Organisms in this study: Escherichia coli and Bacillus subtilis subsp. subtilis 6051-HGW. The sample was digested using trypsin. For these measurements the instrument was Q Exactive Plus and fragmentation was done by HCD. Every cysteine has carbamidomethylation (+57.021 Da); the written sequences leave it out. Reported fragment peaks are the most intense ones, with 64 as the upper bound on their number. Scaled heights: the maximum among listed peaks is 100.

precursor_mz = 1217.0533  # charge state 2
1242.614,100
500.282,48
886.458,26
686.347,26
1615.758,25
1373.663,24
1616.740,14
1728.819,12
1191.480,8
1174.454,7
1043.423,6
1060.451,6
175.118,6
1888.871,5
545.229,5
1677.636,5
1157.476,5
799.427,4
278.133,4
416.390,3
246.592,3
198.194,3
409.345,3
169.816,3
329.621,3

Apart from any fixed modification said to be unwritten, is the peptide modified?
No modification to report.

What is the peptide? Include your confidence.
1. SNQNTCINQMPCVSLGEPVER (99%)

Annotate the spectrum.
175.118: y1 | 500.282: y4 | 545.229: b5 | 686.347: y6 | 799.427: y7 | 886.458: y8 | 1043.423: b9-NH3 | 1060.451: b9 | 1174.454: b10-NH3 | 1191.480: b10 | 1242.614: y11 | 1373.663: y12 | 1615.758: y14 | 1728.819: y15 | 1888.871: y16

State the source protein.
DNA-directed RNA polymerase subunit beta (rpoB, P0A8V4, Escherichia coli), residues 759 to 779.

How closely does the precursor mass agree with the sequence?
+1.6 ppm, based on a calculated m/z of 1217.0514.

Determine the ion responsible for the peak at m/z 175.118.
That peak, m/z 175.118, is y1: the last residue (R), charge 1+.

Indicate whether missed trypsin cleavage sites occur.
Zero.